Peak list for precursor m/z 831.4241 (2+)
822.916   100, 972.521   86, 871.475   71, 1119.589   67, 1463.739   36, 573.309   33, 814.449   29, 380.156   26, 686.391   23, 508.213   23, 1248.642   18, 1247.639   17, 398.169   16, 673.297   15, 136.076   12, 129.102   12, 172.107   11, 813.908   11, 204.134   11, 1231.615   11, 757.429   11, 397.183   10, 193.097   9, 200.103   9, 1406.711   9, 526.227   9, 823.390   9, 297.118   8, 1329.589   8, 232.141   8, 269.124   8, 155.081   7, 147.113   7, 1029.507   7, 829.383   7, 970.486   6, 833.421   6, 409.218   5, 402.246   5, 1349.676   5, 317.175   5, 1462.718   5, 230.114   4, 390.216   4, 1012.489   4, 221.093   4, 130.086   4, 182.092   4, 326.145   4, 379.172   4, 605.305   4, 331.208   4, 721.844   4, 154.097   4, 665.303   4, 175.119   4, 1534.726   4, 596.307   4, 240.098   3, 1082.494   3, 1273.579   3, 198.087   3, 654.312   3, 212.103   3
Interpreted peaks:
* 172.107 = a2
* 182.092 = b2-H2O
* 200.103 = b2
* 212.103 = int TQ-H2O
* 230.114 = int TQ
* 232.141 = y2
* 240.098 = b3-NH3
* 297.118 = b4-NH3
* 331.208 = y3
* 397.183 = b5-H2O
* 398.169 = b5-NH3
* 402.246 = y4
* 526.227 = b6-NH3
* 573.309 = y6
* 673.297 = b7-NH3
* 686.391 = y7
* 757.429 = y8
* 814.449 = y9
* 822.916 = p-NH3^2+
* 871.475 = y10
* 972.521 = y11
* 1119.589 = y12
* 1247.639 = y13
* 1248.642 = y13 M+1
Shortlist: {"QAGGTQFTGGALGNAVRG": "high"}
Intensity explained: 65%; Bonds covered: 12 of 17; From protein: Eukaryotic translation initiation factor 3 subunit C (NIP1, A0A8S8ZJD4); Location: 859-876; Organism: Sordaria macrospora; Measured neutral mass: 1660.834 Da; Order not shown by the fragments: Q1-A2, G3-T5, G13-N14, R17-G18

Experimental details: The sample was taken from Sordaria macrospora. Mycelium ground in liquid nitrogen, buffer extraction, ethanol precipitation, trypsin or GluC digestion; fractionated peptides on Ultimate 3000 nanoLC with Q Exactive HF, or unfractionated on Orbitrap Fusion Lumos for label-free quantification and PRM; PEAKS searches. The sample: strain: R19027 (wild type); genotype: wild type; genome: PRJNA391581; material: mycelium; time: 7 days; medium: BMM liquid medium; method: trypsin digestion, pH 8. The protease here was trypsin.